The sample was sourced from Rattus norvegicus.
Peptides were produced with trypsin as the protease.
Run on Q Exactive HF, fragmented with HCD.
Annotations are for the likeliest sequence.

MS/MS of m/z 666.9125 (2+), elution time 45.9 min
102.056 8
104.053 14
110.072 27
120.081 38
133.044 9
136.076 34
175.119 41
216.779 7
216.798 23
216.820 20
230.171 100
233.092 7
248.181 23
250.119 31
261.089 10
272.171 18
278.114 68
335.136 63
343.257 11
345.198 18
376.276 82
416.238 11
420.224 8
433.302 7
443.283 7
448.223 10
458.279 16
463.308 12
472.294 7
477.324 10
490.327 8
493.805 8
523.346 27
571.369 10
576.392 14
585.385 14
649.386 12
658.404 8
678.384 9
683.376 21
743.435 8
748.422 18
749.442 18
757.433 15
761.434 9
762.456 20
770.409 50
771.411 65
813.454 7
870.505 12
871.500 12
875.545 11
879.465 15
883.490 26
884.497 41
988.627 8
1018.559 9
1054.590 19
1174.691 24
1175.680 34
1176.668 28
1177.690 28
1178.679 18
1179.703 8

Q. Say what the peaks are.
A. 376.276 = y1; 463.308 = y2; 576.392 = y3; 762.456 = y5; 875.545 = y6; 988.627 = y7; 345.198 = b1; 458.279 = b2; 571.369 = b3; 757.433 = b5; 658.404 = parent-NH3^2; 102.056 = imm E; 230.171 = tag ion

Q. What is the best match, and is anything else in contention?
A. (tmt)-DLLGELSK(tmt)
Confidence: 99%
Runners-up: none

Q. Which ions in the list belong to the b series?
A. b1, b2, b3 and b5.